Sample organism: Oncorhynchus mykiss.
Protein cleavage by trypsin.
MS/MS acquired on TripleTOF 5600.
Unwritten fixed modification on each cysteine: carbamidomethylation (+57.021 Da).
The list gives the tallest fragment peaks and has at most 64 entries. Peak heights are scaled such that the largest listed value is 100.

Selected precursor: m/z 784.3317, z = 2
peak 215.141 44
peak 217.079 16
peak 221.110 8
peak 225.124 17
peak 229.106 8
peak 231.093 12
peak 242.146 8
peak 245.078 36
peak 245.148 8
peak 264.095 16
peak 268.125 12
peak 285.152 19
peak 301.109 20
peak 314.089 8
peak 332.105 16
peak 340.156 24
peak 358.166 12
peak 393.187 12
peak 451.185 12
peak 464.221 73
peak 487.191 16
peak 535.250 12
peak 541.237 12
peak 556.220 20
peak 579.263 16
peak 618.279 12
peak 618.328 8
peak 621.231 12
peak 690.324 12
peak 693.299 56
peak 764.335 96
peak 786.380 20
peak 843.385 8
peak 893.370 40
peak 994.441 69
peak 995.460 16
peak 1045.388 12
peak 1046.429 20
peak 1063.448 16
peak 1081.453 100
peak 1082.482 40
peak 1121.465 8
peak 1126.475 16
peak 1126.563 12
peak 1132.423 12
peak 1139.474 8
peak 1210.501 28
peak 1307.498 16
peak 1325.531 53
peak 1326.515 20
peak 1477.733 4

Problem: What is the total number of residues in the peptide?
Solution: A total of 14 residues.

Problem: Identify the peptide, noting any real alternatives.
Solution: ELDESTEANDAMSR
Confidence in the match: firm

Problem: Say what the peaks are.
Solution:
  215.141 a2
  225.124 b2-H2O
  245.078 int DE
  340.156 b3-H2O
  358.166 b3
  393.187 y3
  464.221 y4
  541.237 y10 2+
  556.220 b5-H2O
  579.263 y5
  693.299 y6
  764.335 y7
  893.370 y8
  994.441 y9
  1063.448 y10-H2O
  1081.453 y10
  1210.501 y11
  1307.498 y12-H2O
  1325.531 y12

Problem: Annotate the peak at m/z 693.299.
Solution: At m/z 693.299: y6, corresponding to the last 6 residues (NDAMSR), charge 1+.